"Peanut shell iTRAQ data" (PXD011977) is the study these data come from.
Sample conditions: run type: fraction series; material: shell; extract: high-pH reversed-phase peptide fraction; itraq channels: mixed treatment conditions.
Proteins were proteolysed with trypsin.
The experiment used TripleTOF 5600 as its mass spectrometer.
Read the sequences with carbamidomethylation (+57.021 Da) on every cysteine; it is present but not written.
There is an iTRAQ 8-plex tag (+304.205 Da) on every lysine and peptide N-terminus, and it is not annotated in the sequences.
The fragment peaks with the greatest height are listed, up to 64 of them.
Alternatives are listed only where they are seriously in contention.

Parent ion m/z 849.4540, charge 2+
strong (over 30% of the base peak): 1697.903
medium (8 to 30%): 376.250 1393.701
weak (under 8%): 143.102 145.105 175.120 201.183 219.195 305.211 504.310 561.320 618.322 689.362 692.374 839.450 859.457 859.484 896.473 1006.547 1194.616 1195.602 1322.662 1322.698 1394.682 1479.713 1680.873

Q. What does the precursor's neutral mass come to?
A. 1696.893 Da, the result of (m/z minus 1.00728) times 2.

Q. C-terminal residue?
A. R (arginine).

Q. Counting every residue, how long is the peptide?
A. Residues: 13.

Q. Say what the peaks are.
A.
- 175.120: y1
- 376.250: b1
- 504.310: b2
- 561.320: b3
- 618.322: y5
- 689.362: y6
- 692.374: b4
- 839.450: b5
- 859.457: y8
- 896.473: b6
- 1006.547: y9
- 1194.616: y11
- 1322.662: y12
- 1697.903: parent

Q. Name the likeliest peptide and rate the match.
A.
1) AQGMFGLASIQDR - very high